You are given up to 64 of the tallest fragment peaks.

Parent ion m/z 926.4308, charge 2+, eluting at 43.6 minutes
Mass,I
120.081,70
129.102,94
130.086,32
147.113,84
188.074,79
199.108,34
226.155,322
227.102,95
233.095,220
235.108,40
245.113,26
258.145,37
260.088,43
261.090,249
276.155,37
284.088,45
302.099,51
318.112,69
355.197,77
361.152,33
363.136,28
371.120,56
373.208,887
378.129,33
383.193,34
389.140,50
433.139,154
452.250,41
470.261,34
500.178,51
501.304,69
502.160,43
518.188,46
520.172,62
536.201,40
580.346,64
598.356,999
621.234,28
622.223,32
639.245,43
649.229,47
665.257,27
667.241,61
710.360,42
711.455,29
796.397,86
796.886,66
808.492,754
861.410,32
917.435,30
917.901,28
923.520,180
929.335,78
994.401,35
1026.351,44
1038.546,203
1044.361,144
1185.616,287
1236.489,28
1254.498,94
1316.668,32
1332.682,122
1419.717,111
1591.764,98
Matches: {"MEGDSFFDDPIPKPEK": "99%"}
Modifications: none
Monoisotopic mass: 1850.8397 Da
Mass error: +4.0 ppm
Protein: Centrosomal protein 43 (CEP43, O95684)
Residues: 250-265
Observed mass: 1850.847 Da
Order not fixed by the main ion series: M1-E2, P10-I11
Matched peaks: 120.081: immonium F, 129.102: y_1-H2O, 130.086: y_1-NH3, 147.113: y_1, 199.108: PE-CO internal, 226.155: PK internal, 227.102: PE internal, 233.095: a_2, 235.108: SF internal, 258.145: y_2-H2O, 260.088: GDS internal, 261.090: b_2, 276.155: y_2, 284.088: EGD-H2O internal, 302.099: EGD internal, 318.112: b_3, 355.197: y_3-H2O, 373.208: y_3, 378.129: FDD internal, 433.139: b_4, 452.250: PKPE internal, 501.304: y_4, 502.160: b_5-H2O, 520.172: b_5, 580.346: y_5-H2O, 598.356: y_5, 639.245: a_6, 649.229: b_6-H2O, 667.241: b_6, 710.360: y_12²⁺, 808.492: y_7, 923.520: y_8, 929.335: b_8, 1026.351: b_9-H2O, 1038.546: y_9, 1044.361: b_9, 1185.616: y_10, 1236.489: b_11-H2O, 1254.498: b_11, 1332.682: y_11, 1419.717: y_12, 1591.764: y_14

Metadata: The material is from Homo sapiens. Precursors were fragmented using HCD.